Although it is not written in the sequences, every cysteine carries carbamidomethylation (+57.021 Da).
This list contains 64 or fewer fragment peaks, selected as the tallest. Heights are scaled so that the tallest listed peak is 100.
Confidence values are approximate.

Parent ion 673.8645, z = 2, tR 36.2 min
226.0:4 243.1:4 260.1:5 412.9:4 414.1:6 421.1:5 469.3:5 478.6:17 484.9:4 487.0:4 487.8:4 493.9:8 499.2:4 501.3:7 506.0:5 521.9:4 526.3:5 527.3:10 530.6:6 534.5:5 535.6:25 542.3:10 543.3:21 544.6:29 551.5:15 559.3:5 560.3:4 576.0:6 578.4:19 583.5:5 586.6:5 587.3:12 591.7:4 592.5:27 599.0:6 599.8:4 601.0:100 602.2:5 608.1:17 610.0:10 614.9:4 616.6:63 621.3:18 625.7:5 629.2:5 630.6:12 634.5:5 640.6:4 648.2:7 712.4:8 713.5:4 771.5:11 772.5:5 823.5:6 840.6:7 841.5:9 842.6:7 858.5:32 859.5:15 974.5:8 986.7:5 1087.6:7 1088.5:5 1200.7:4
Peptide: DMNKSNRKLLQ (almost certain, 99%)
Modified residues: none
Molecular formula: C55H99N19O18S
Calculated monoisotopic mass: 1345.7136 Da
Mass error: +0.6 ppm
Backbone bonds with an ion: 8 of 10
Protein: Tripeptidyl-peptidase 2 homolog (tpp2, Q9UT05)
Position in protein: 141-151
Fragment matches:
ion	m/z
y2	260.1
y4	501.3
y6	771.5
y7	858.5
y8	986.7
y8^2+	493.9
y10^2+	616.6
b8	974.5
b9	1087.6
b9^2+	544.6
b10	1200.7
b10^2+	601.0
y2-NH3	243.1
y7-H2O	840.6
y7-NH3	841.5
b5-NH3	559.3
y6 M+1	772.5
y7 M+1	859.5
b9 M+1	1088.5

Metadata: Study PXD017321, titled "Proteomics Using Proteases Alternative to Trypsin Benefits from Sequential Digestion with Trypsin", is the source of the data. Derived from Schizosaccharomyces pombe OY26. Experimental condition: strain: oy26; material: whole cell lysate; extract: in-gel digest with AspN. Peptides were produced with Asp-N as the protease. Instrument: LTQ Orbitrap Elite, CID. Fragment masses are of low resolution, good to about 0.5 m/z.